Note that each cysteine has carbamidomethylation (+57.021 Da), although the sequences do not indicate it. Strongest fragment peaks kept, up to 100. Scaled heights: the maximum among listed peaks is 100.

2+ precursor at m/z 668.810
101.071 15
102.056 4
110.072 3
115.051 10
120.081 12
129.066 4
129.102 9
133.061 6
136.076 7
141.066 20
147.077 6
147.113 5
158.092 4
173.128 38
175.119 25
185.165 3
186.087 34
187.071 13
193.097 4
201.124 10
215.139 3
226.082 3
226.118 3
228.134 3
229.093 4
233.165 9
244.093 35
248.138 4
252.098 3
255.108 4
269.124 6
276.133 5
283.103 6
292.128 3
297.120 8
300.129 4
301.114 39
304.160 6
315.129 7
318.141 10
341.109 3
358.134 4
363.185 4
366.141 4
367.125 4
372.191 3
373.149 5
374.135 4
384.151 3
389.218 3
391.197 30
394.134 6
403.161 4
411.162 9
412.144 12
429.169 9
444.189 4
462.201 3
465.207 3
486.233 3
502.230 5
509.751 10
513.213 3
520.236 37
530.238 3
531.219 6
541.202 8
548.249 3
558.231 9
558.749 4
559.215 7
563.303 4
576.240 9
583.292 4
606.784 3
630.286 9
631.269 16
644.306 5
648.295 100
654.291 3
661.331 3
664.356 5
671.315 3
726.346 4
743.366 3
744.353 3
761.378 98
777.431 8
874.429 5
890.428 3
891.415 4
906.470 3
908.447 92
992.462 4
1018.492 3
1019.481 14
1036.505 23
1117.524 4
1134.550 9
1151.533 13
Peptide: GGADQFIQESER
Confidence: 99%
Molecular formula: C55H85N17O22; Calculated mass: 1335.6055 Da; Explained intensity: 71%; Bond coverage: 10 of 11; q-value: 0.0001; Protein match: T-complex protein 1 subunit eta (GL50803_0016124, A8BBI5); Protein's organism: Giardia intestinalis
Peak identities: 101.071 Q immonium, 102.056 E immonium, 115.051 b2, 120.081 F immonium, 129.066 int. GA, 158.092 a3, 175.119 y1, 186.087 b3, 187.071 int. AD, 244.093 int. DQ, 248.138 int. QF-CO, 276.133 int. QF, 283.103 b4-H2O, 301.114 b4, 304.160 y2, 315.129 int. ADQ, 372.191 y6-H2O++, 389.218 int. QFI, 391.197 y3, 411.162 b5-H2O, 412.144 b5-NH3, 429.169 b5, 462.201 int. ADQF, 502.230 y4-H2O, 509.751 y8-H2O++, 520.236 y4, 548.249 a6, 558.231 b6-H2O, 559.215 b6-NH3, 576.240 b6, 630.286 y5-H2O, 631.269 y5-NH3, 648.295 y5, 671.315 b7-H2O, 743.366 y6-H2O, 744.353 y6-NH3, 761.378 y6, 891.415 y7-NH3, 908.447 y7, 1018.492 y8-H2O, 1019.481 y8-NH3, 1036.505 y8, 1151.533 y9

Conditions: The biological material was derived from Giardia lamblia ATCC 50803. Experimental condition: material: trophozoite cells; medium: TYI-S-33; strain: WB-C6; genotype: parental, metronidazole sensitive. Proteolytic enzyme: trypsin. Mass spectrometer: Q Exactive Plus. Fragmentation method: HCD.